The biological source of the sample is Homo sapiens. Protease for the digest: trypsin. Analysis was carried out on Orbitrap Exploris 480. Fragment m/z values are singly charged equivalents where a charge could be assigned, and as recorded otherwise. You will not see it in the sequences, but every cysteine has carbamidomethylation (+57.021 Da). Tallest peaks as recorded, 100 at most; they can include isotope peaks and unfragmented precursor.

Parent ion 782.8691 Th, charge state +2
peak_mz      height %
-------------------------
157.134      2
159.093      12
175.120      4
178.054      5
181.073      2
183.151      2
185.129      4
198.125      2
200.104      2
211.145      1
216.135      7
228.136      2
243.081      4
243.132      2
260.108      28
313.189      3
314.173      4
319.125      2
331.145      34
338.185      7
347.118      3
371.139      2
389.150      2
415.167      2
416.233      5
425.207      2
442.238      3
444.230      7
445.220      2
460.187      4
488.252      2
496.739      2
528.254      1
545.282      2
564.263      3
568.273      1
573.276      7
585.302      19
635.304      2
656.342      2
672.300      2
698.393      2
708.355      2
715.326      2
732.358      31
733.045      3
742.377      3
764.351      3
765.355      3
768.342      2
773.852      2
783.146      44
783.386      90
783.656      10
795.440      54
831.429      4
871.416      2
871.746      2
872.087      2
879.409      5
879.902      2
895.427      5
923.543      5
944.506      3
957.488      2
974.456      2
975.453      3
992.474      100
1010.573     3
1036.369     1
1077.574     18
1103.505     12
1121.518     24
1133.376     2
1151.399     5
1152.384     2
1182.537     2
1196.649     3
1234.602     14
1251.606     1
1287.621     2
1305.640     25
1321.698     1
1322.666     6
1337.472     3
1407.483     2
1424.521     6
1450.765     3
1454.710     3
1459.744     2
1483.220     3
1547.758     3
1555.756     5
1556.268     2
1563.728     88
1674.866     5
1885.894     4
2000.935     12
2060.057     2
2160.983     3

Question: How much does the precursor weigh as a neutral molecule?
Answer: The expression (m/z − 1.00728) × 2 evaluates to 1563.724 Da.

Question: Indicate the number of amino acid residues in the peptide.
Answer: The peptide has 14 residues.

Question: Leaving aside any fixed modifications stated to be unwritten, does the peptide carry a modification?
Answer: None.

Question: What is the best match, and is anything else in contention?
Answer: MQALEPYPANESSK [0.99]

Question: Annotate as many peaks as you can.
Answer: internal-AL-CO = 157.134 | internal-AL = 185.129 | internal-QA = 200.104 | y(2)-H2O = 216.135 | b(2)-NH3 = 243.081 | b(2) = 260.108 | internal-QAL = 313.189 | internal-ALE = 314.173 | b(3) = 331.145 | a(4) = 416.233 | b(4) = 444.230 | y(9)++ = 496.739 | a(5) = 545.282 | y(5) = 564.263 | b(5) = 573.276 | y(6) = 635.304 | internal-PYPANE = 672.300 | y(7)-NH3 = 715.326 | y(7) = 732.358 | y(8) = 895.427 | y(9)-H2O = 974.456 | y(9)-NH3 = 975.453 | y(9) = 992.474 | y(10)-H2O = 1103.505 | y(10) = 1121.518 | y(11) = 1234.602 | y(12)-H2O = 1287.621 | y(12) = 1305.640

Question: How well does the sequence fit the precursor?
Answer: The m/z should be 782.8692 in theory, so the error is -0.2 ppm.